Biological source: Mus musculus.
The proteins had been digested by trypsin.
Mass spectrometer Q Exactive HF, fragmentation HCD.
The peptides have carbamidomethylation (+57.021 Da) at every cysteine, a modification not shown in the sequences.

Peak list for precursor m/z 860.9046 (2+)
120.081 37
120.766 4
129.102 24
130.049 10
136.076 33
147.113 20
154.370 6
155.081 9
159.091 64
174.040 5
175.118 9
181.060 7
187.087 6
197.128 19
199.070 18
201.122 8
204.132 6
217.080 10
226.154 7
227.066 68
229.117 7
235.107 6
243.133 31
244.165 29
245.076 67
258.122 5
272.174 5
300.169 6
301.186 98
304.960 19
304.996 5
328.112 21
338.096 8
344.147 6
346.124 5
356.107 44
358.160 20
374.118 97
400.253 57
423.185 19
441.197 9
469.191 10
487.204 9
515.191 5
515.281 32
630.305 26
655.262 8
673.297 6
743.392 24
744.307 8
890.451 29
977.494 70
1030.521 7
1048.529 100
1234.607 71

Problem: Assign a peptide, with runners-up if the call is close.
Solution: EDELWASFLN[+0.9840]DVGPK
P(correct): 99%
Alternative assignments: n/a

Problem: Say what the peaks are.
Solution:
120.081  Imm-F
129.102  y1-H2O
147.113  y1
155.081  int GP
159.091  Imm-W
201.122  int LN[+0.9840]-CO
217.080  a2
226.154  y2-H2O
227.066  b2-H2O
229.117  int LN[+0.9840]
235.107  int SF
243.133  int EL
244.165  y2
245.076  b2
258.122  int WA
272.174  int LW-CO
300.169  int LW
301.186  y3
344.147  int LN[+0.9840]D
346.124  a3
356.107  b3-H2O
358.160  int DEL
374.118  b3
400.253  y4
469.191  b4-H2O
487.204  b4
515.281  y5
630.305  y6
743.392  y7
890.451  y8
977.494  y9
1030.521  y10-H2O
1048.529  y10
1234.607  y11

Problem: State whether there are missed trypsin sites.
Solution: None were missed.

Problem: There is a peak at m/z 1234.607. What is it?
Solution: Peak at m/z 1234.607, assigned y11: the last 11 residues (WASFLNDVGPK), charge 1+.